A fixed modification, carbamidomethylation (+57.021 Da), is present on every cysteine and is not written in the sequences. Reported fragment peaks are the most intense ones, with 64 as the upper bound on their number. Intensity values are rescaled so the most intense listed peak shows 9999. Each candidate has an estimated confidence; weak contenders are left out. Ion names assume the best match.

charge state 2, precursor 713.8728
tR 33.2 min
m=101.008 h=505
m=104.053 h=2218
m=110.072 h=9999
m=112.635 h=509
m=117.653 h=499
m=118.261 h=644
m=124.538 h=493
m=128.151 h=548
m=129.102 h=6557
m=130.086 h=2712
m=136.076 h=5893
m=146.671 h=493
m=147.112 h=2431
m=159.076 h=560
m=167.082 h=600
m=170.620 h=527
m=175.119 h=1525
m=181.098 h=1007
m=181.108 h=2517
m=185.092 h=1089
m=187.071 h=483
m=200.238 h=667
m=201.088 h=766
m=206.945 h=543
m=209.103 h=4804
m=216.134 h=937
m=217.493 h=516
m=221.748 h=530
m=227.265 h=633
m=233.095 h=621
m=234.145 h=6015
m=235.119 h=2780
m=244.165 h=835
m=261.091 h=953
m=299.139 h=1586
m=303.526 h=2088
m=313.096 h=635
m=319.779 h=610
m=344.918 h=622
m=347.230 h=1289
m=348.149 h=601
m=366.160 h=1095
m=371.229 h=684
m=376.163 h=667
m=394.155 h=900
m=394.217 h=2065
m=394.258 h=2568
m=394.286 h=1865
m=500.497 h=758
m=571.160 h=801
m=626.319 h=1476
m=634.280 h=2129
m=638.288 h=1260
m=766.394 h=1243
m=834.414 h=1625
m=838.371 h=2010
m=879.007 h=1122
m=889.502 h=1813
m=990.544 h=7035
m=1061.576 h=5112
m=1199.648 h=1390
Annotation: 147.11 -> y1, 234.15 -> y2, 347.23 -> y3, 889.50 -> y8, 990.54 -> y9, 1061.58 -> y10, 366.16 -> b3, 129.10 -> y1-18, 130.09 -> y1-17, 216.13 -> y2-18, 348.15 -> b3-18, 104.05 -> M immonium, 110.07 -> H immonium
Sequences that fit:
1. MPHATAEQLTISK, 99%
Formula: C61H103N17O20S | Bonds covered: 6 of 12 | Taxon: Schistosoma mansoni | Order not fixed by the main ion series: M1-H3, A6-T10

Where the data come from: This sample is of Schistosoma mansoni origin. The study maps the proteins of the esophagus and gut of adult Schistosoma mansoni to find vaccine candidates targeted by protective immunity. Dissected esophageal fragments and male heads were compared by shotgun proteomics with the posterior third of the male body, used as a reference proteome for relative quantification. Experimental condition: material: esophageal fragment; time: adult, 45 days after mouse infection. Peptides were produced with trypsin as the protease.